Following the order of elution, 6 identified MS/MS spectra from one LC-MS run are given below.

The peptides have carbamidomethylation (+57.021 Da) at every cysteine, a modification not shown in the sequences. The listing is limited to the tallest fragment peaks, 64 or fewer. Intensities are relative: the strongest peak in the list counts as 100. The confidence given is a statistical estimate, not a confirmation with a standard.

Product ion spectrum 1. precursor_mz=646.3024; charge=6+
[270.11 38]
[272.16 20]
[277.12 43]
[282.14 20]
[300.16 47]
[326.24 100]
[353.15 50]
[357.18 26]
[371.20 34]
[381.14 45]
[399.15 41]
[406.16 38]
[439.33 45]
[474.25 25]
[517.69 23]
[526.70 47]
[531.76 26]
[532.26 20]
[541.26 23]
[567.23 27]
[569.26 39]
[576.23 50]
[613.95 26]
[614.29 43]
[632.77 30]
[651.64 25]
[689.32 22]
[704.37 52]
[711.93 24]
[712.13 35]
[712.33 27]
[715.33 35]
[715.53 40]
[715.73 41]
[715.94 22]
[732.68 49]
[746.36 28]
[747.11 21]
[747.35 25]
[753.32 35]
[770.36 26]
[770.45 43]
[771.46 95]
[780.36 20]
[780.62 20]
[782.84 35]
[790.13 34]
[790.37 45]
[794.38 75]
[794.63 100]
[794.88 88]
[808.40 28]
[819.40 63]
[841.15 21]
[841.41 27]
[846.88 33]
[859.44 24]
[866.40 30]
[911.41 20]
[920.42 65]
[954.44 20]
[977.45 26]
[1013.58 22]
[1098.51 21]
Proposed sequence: EGIPDGEGDESHQVIINEIFKEEDEDKDGYISHK at M+1 (0.85)
Modifications: none | Source protein: peptidylprolyl isomerase (NEMVEDRAFT_v1g162983, A7RUV7) | Species: Nematostella vectensis | Measured neutral mass: 3871.771 Da (M+1 peak)
Assignments:
- 326.24: VII internal
- 920.42: y15++
- 819.40: y7
- 704.37: y6
- 732.68: y18+++
- 300.16: b3
- 614.29: y15+++ 13C
- 399.15: PDGE internal
- 569.26: b6
- 270.11: PDG internal
- 782.84: y13++
- 371.20: y3
- 846.88: y14++
- 613.95: y15+++
- 357.18: INE internal
- 531.76: y9++
- 474.25: y8++
- 651.64: y16+++
- 541.26: a6
- 1098.51: y18++
- 282.14: b3-H2O
- 911.41: y15-H2O++
- 272.16: a3

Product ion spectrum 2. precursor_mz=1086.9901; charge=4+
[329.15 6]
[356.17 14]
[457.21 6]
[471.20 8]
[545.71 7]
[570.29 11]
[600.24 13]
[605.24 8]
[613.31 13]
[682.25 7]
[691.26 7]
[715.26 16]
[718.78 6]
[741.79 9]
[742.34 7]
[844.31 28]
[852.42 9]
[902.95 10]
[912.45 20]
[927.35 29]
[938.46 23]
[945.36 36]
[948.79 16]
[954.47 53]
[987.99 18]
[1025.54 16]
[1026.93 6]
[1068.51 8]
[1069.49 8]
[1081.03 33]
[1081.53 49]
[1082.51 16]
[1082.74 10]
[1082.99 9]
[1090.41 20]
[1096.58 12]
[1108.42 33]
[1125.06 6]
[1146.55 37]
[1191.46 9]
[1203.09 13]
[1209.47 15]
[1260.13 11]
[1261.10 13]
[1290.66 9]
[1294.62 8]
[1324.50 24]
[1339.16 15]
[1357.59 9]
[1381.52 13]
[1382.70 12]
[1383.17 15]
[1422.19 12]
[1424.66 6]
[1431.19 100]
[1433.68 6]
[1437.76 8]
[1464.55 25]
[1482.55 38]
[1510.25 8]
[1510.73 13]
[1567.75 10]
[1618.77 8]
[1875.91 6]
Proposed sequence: AHFDEDETYTDGTPSGTNLMWVATHEFGHALGLEHSDVR at M+2 (0.98)
Modifications: none | Source protein: Peptidase metallopeptidase domain-containing protein (NEMVEDRAFT_v1g82725, A7RIQ1) | Species: Nematostella vectensis | Measured neutral mass: 4343.931 Da (M+2 peak)
Assignments:
- 1431.19: y26++
- 954.47: y26+++
- 1081.53: y19++ 13C
- 1482.55: b13
- 1146.55: y20++
- 945.36: b8
- 1081.03: y19++
- 1108.42: b9
- 927.35: b8-H2O
- 844.31: b7
- 1464.55: b13-H2O
- 1324.50: b11
- 938.46: y17++
- 912.45: y8
- 1090.41: b9-H2O
- 987.99: y18++
- 1025.54: y9
- 715.26: b6
- 1209.47: b10
- 1339.16: y24++
- 356.17: b3
- 613.31: y5
- 1381.52: b12
- 600.24: b5
- 1203.09: y21++
- 1422.19: y26-H2O++
- 1096.58: y10
- 570.29: PSGTNL internal
- 1260.13: y22++
- 902.95: y16++
- 1567.75: y29++
- 852.42: y15++
- 741.79: b13++
- 1290.66: y12
- 1191.46: b10-H2O
- 471.20: b4
- 605.24: b10++
- 545.71: b9-H2O++
- 682.25: b12-H2O++
- 742.34: y6
- 691.26: b12++
- 457.21: PSGTN internal
- 1875.91: y17

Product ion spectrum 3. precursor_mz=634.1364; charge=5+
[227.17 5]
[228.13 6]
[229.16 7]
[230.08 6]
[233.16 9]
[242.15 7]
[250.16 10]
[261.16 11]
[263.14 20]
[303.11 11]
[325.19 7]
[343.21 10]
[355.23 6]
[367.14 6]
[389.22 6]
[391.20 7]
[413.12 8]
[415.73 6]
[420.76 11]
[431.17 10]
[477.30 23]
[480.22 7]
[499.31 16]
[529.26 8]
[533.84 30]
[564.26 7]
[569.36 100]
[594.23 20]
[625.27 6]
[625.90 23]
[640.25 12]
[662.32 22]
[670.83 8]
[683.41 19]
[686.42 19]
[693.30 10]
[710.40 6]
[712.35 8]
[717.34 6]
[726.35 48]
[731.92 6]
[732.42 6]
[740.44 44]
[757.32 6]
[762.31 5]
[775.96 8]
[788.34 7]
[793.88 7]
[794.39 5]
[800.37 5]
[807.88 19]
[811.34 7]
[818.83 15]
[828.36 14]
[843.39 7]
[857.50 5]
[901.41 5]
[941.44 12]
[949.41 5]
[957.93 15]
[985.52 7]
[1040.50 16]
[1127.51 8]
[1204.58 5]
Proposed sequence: IFMHPNYHSPVQYANDIALLLLDRPAR at M+2 (0.99)
Modifications: none | Source protein: Peptidase S1 domain-containing protein (NEMVEDRAFT_v1g124911, A7SNJ9) | Species: Nematostella vectensis | Measured neutral mass: 3165.646 Da (M+2 peak)
Assignments:
- 569.36: y10++
- 726.35: b12++
- 740.44: y13++
- 533.84: y9++
- 625.90: y11++
- 477.30: y8++
- 662.32: b11++
- 683.41: y12++
- 807.88: b13++
- 499.31: y4
- 957.93: b16++
- 261.16: b2
- 420.76: y7++
- 250.16: y4++
- 343.21: y3
- 233.16: a2
- 529.26: b4
- 775.96: y14++
- 1127.51: b9
- 564.26: b9++
- 391.20: VQY internal
- 325.19: PVQ internal
- 843.39: b14++
- 732.42: y13-NH3++ 13C
- 228.13: VQ internal
- 717.34: b12-H2O++
- 230.08: ND internal
- 731.92: y13-NH3++
- 227.17: LL internal

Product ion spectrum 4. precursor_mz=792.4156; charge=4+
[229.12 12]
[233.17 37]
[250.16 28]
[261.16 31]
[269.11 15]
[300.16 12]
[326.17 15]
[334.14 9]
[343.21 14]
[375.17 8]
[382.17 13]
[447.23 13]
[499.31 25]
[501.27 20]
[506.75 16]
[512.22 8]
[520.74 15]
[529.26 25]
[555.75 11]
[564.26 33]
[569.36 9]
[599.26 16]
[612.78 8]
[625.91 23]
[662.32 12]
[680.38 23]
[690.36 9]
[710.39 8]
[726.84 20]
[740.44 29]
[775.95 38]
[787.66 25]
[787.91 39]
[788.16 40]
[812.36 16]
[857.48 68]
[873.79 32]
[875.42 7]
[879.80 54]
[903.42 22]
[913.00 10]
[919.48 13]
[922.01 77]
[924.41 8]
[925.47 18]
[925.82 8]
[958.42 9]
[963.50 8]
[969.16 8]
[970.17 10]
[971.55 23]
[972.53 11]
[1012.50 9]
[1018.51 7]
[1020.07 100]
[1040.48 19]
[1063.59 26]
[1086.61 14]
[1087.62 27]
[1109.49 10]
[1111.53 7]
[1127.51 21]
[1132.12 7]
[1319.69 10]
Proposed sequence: IFMHPNYHSPVQ(+0.98)YANDIALLLLDRPAR at M+1 (0.90)
Modifications: deamidation on Q12 | Source protein: Peptidase S1 domain-containing protein (NEMVEDRAFT_v1g124911, A7SNJ9) | Species: Nematostella vectensis | Measured neutral mass: 3165.633 Da (M+1 peak)
Assignments:
- 1020.07: y18++
- 922.01: y16++
- 857.48: y15++
- 879.80: y23+++
- 788.16: precursor-NH3++++ 13C
- 787.91: precursor-NH3++++
- 775.95: y14++
- 233.17: a2
- 564.26: b9++
- 261.16: b2
- 740.44: y13++
- 250.16: y4++
- 1063.59: y19++
- 499.31: y4
- 787.66: precursor-H2O++++
- 529.26: b4
- 680.38: y18+++
- 971.55: y17++
- 625.91: y11++
- 903.42: b7
- 1127.51: b9
- 501.27: a4
- 726.84: b12++
- 1040.48: b8
- 599.26: PNYHS internal
- 326.17: PVQ(+0.98) internal
- 520.74: b8++
- 269.11: MH internal
- 343.21: y3
- 229.12: VQ(+0.98) internal
- 662.32: b11++
- 300.16: DIA internal
- 913.00: y16-H2O++
- 1109.49: b9-H2O
- 958.42: b16++
- 569.36: y10++
- 612.78: b10++
- 512.22: b8-NH3++
- 969.16: y25+++
- 375.17: PNY internal
- 710.39: y6-NH3
- 1132.12: y20++
- 875.42: a7

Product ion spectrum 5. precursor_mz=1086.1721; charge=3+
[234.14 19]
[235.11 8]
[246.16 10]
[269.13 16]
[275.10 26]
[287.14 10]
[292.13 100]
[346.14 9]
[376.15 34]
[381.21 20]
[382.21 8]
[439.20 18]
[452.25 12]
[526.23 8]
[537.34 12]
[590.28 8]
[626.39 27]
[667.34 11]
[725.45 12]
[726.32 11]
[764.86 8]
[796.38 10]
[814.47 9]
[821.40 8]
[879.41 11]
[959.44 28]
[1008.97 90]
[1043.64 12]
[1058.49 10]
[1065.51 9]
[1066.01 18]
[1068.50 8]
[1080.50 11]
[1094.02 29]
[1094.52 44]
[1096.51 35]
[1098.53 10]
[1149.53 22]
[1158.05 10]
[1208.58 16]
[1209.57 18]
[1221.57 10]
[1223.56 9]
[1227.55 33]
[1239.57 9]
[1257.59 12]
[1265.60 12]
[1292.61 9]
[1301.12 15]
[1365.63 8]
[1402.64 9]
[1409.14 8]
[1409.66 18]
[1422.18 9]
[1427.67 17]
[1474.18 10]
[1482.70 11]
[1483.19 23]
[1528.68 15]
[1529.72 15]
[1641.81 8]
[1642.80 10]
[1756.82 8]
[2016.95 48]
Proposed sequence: YQFSEANTQGLPYDLTSIM(+15.99)HYENTAFAK at M+1 (0.95)
Modifications: oxidation on M19 | Source protein: Metalloendopeptidase (NEMVEDRAFT_v1g98917, A7RZN5) | Species: Nematostella vectensis | Measured neutral mass: 3255.494 Da (M+1 peak)
Assignments:
- 292.13: b2
- 1008.97: y17++
- 2016.95: y17
- 1094.52: y19++ 13C
- 376.15: PYD internal
- 1227.55: y10
- 1094.02: y19++
- 275.10: b2-NH3
- 1483.19: y26++ 13C
- 1149.53: y20-NH3++
- 439.20: b3
- 1409.66: y12-H2O
- 1066.01: y18++ 13C
- 1427.67: y12
- 1208.58: y21++
- 269.13: ANT-H2O internal
- 1301.12: y23++
- 1265.60: y22++
- 1482.70: y26++
- 1080.50: y9
- 726.32: b6
- 287.14: ANT internal
- 1474.18: y26-NH3++
- 1221.57: b11-H2O
- 1158.05: y20++
- 1239.57: b11
- 1065.51: y18++
- 1292.61: y23-NH3++
- 526.23: b4
- 1409.14: y25++
- 590.28: PYDLT internal
- 821.40: y14++
- 1641.81: y14
- 1365.63: y24++
- 1756.82: y15
- 764.86: y13++
- 235.11: FS internal

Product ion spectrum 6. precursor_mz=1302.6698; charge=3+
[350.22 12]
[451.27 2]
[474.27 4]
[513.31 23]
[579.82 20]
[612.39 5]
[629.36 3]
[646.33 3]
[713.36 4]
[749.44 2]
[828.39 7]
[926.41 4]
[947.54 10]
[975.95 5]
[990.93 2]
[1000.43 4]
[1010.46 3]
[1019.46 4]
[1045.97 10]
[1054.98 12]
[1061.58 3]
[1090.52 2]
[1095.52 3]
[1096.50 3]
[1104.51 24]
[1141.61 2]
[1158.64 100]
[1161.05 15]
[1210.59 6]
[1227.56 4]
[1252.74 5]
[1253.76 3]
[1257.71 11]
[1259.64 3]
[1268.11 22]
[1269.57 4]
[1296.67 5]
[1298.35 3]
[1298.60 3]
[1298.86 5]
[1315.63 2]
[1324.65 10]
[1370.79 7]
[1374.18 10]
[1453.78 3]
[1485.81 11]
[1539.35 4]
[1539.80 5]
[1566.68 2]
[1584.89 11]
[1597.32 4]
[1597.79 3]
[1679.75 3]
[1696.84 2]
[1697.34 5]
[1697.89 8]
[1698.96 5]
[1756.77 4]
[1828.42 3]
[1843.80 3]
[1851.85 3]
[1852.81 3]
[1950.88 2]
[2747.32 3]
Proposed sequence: IHVTFDDGDNISHDLGDVSAVIVDLVPNPTHVPIGAR at M+1 (0.99)
Modifications: none | Source protein: Tudor domain-containing protein (NEMVEDRAFT_v1g248107, A7SYL7) | Species: Nematostella vectensis | Measured neutral mass: 3904.988 Da (M+1 peak)
Assignments:
- 1158.64: y11
- 1104.51: b21++
- 513.31: y5
- 1268.11: b24++
- 579.82: y11++
- 1161.05: b22++
- 1054.98: b20++
- 350.22: b3
- 1485.81: y14
- 1584.89: y15
- 1257.71: y12
- 1045.97: b20-H2O++
- 1324.65: b25++
- 1374.18: b26++
- 947.54: y9
- 828.39: b7
- 1370.79: y13
- 1210.59: b23++
- 1697.34: b32++ 13C
- 975.95: b18++
- 1296.67: precursor-NH3+++
- 612.39: y6
- 926.41: b17++
- 1019.46: b19++
- 713.36: b6
- 1227.56: b11
- 1000.43: b9
- 474.27: y9++
- 629.36: y12++
- 1061.58: y10
- 1010.46: b19-H2O++
- 646.33: PNPTHV internal
- 1679.75: b15
- 749.44: y7
- 1950.88: b18
- 451.27: b4
- 1696.84: b32++
- 1315.63: b25-H2O++
- 1566.68: b14
- 1141.61: y11-NH3

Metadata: Species sampled: Nematostella vectensis. The digestion used trypsin. MS/MS on Q Exactive, fragmentation by HCD.